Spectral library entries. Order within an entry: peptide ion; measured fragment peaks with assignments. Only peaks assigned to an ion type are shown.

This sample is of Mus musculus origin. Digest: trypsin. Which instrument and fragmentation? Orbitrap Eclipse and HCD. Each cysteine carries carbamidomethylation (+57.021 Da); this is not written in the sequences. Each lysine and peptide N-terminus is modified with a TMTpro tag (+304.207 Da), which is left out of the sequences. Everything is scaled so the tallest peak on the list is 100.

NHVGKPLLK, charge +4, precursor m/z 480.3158
110.071 , 52 (immonium H)
183.149 , 22 (int. PL-CO)
211.144 , 13 (int. PL)
270.149 , 6 (b2-NH3^2)
278.662 , 65 (b2^2)
305.214 , 40 (whole tag)
328.196 , 7 (b3^2)
356.707 , 17 (b4^2)
382.241 , 21 (b5^3)
391.262 , 8 (a1)
419.257 , 100 (b1)
451.320 , 56 (y1)
462.336 , 7 (int. GK-CO)
490.330 , 31 (int. GK)
528.321 , 22 (a2)
539.289 , 9 (b2-NH3)
556.316 , 73 (b2)
564.404 , 49 (y2)
572.857 , 19 (b5^2)
589.399 , 10 (int. VGK)
632.435 , 33 (y6^2)
655.383 , 6 (b3)
677.487 , 17 (y3)
712.405 , 6 (b4)
774.539 , 49 (y4)
P(correct): 0.99

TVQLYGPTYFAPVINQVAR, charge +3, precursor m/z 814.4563
120.081 , 5 (immonium F)
136.076 , 38 (immonium Y)
155.081 , 5 (int. GP)
169.134 , 9 (int. PV-CO)
171.113 , 7 (int. VA)
175.119 , 8 (y1)
181.097 , 15 (int. PT-H2O)
197.128 , 8 (int. PV)
199.108 , 6 (int. PT)
228.134 , 5 (int. VQ)
238.119 , 26 (int. GPT-H2O)
256.129 , 9 (int. GPT)
406.262 , 14 (b1)
448.769 , 7 (y8^2)
505.331 , 19 (b2)
587.326 , 11 (y5)
605.394 , 5 (a3)
633.389 , 62 (b3)
700.410 , 15 (y6)
718.478 , 9 (a4)
746.473 , 64 (b4)
799.479 , 7 (y7)
879.505 , 5 (y8-NH3)
881.541 , 8 (a5)
896.531 , 100 (y8)
909.536 , 53 (b5)
966.557 , 41 (b6)
967.565 , 55 (y9)
1114.635 , 38 (y10)
1146.646 , 7 (b8-H2O)
1277.699 , 10 (y11)
1475.797 , 5 (y13)
1532.819 , 5 (y14)
1533.822 , 6 (y14 iso1)
P(correct): 0.99

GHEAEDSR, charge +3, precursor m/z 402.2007
110.071 , 95 (immonium H)
112.087 , 11 (immonium R-NH3)
157.108 , 20 (y1-H2O)
158.092 , 20 (y1-NH3)
175.119 , 33 (y1)
245.124 , 11 (y2-NH3)
250.151 , 17 (b2^2)
262.151 , 100 (y2)
305.214 , 50 (whole tag)
314.672 , 8 (b3^2)
334.241 , 10 (a1)
362.236 , 78 (b1)
377.177 , 9 (y3)
471.299 , 16 (a2)
499.294 , 18 (b2)
577.257 , 17 (y5)
706.298 , 10 (y6)
P(correct): 0.99

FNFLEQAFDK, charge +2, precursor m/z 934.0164
305.214 , 51 (whole tag)
424.288 , 31 (a1)
451.320 , 100 (y1)
452.283 , 60 (b1)
538.331 , 11 (a2)
566.325 , 45 (b2)
566.350 , 20 (y2)
685.399 , 35 (a3)
713.397 , 51 (b3)
784.452 , 33 (y4)
798.482 , 12 (a4)
826.478 , 37 (b4)
895.489 , 11 (y5-NH3)
912.510 , 20 (y5)
955.520 , 44 (b5)
956.523 , 46 (b5 iso1)
1041.552 , 18 (y6)
1042.556 , 21 (y6 iso1)
1083.578 , 29 (b6)
1154.621 , 25 (b7)
1301.692 , 9 (b8)
P(correct): 0.99